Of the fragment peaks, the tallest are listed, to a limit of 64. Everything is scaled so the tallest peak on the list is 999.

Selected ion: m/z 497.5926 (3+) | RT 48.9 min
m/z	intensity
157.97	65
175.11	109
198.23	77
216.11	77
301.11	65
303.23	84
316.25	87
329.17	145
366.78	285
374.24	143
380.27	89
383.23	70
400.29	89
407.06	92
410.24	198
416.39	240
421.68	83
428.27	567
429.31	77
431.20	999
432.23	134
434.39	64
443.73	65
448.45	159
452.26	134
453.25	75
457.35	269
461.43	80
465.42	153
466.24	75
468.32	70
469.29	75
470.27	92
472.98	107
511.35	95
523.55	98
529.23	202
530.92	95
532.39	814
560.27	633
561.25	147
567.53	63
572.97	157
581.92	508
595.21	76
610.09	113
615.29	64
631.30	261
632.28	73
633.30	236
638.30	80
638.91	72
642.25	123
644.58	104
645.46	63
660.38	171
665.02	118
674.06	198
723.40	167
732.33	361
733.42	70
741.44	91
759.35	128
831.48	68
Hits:
- GSALVTMVTAEGAQR | 99%
Formula: C61H107N19O22S; Calculated monoisotopic mass: 1489.7559 Da; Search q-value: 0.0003; Protein: RNA-binding protein (TCDM_03380, V5BNY3); Residues whose order the peaks leave open: G1-S2
Fragment matches:
* 175.11 = y1
* 216.11 = b3
* 303.23 = y2
* 316.25 = y6²⁺
* 329.17 = b4
* 366.78 = y7²⁺
* 374.24 = y3
* 380.27 = b8²⁺
* 400.29 = a5
* 410.24 = b5-H2O
* 416.39 = y8²⁺
* 421.68 = b9-H2O²⁺
* 428.27 = b5
* 429.31 = b5+i
* 431.20 = y4
* 432.23 = y4+i
* 457.35 = b10-H2O²⁺
* 529.23 = b6
* 530.92 = b11²⁺
* 532.39 = y10²⁺
* 560.27 = y5
* 561.25 = y5+i
* 581.92 = y11²⁺
* 631.30 = y6
* 632.28 = y6+i
* 638.30 = y12²⁺
* 660.38 = b7
* 674.06 = y13²⁺
* 732.33 = y7
* 733.42 = y7+i
* 759.35 = b8
* 831.48 = y8

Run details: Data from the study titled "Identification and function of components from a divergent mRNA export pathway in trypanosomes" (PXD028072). Species: Trypanosoma cruzi Dm28c. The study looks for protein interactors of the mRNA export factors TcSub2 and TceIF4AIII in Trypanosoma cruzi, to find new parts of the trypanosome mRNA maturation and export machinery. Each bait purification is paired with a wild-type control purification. Affinity-purified proteins were run into 4–12% NuPAGE gel, silver-stained, excised and digested in-gel with trypsin; peptides were analysed by nano LC-MS/MS on C18 with an Orbitrap (data-dependent CID). Recorded for this sample: strain: Dm28c; treatment: pull-down bait TcSub2. Enzyme used for proteolysis: trypsin. Acquisition was done on LTQ Orbitrap XL ETD. Fragments were measured at unit resolution, so match them within 0.5 m/z.